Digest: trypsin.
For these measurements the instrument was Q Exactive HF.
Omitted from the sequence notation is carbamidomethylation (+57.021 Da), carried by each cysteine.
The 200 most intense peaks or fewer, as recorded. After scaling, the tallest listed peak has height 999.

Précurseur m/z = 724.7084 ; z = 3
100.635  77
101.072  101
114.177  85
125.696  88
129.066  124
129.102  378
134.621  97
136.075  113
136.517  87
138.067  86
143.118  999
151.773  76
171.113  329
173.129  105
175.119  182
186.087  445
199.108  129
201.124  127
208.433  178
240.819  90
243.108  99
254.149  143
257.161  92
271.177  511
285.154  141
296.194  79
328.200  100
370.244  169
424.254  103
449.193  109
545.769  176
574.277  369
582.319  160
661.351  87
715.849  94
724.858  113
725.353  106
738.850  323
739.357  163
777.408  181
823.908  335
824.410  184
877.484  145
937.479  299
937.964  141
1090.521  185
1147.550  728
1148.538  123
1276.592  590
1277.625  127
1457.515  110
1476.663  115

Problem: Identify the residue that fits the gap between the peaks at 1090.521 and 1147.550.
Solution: The two peaks differ by 57.029; this matches glycine (G), residue mass 57.021.

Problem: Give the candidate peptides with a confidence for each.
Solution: GAGIGGLGITVEGPSESKINCR
Certainty: 99%

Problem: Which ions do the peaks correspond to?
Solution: y1 = 175.119 | y3 = 449.193 | y6 = 777.408 | y9 = 1090.521 | y9^2 = 545.769 | y10 = 1147.550 | y10^2 = 574.277 | y11 = 1276.592 | y13^2 = 738.850 | y15^2 = 823.908 | y18^2 = 937.479 | b2 = 129.066 | b3 = 186.087 | a2 = 101.072 | int. GI-CO = 143.118 | int. GI = 171.113 | int. TV-CO = 173.129 | int. TV = 201.124 | int. GIGG = 285.154 | y13^2 isotope = 739.357 | y15^2 isotope = 824.410